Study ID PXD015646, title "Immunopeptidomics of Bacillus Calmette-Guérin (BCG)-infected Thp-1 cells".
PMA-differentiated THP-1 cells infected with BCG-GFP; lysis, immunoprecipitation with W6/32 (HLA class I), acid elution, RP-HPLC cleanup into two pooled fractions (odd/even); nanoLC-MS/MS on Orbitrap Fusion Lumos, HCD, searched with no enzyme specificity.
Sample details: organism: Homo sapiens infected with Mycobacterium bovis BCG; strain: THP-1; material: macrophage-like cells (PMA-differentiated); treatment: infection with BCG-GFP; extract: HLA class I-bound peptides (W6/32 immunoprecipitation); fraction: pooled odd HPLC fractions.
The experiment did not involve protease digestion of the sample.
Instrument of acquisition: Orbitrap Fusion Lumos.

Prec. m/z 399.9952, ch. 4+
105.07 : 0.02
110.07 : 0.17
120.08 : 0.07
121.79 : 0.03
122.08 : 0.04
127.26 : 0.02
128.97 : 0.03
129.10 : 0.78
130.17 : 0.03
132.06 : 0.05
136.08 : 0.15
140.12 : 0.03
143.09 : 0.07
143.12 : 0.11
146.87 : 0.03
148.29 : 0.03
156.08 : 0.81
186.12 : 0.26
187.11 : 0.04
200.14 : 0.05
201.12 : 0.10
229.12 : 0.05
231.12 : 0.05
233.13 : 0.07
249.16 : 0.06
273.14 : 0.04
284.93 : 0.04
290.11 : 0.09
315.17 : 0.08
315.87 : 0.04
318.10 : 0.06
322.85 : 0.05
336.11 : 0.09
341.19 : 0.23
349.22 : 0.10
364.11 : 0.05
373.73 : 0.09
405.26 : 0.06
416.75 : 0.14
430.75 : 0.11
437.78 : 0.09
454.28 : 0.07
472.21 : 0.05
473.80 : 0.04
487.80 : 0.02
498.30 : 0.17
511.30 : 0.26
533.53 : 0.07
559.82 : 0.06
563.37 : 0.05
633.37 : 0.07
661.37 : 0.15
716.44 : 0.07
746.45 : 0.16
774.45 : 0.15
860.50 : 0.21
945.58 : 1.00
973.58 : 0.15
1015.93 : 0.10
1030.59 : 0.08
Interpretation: AKDIIRYIIGIGKH
Assignment confidence: 99%
Modifications: none
Theoretical neutral mass: 1595.9511 Da
Intensity explained: 48%
Bond coverage: 9 of 13
Source protein: Integrin alpha-L (ITGAL, P20701)
Precursor neutral mass: 1595.952 Da
Order taken from the database: A1-K2, I4-R6, G12-K13
Labelled peaks: a8 = 945.58 | y1 = 156.08 | y5 = 511.30 | y3 = 341.19 | b7 = 860.50 | immonium H = 110.07 | internal DIIR = 498.30 | b8 = 973.58 | immonium Y = 136.08 | b7²⁺ = 430.75 | b6²⁺ = 349.22 | b3 = 315.17 | y4 = 454.28 | b2 = 200.14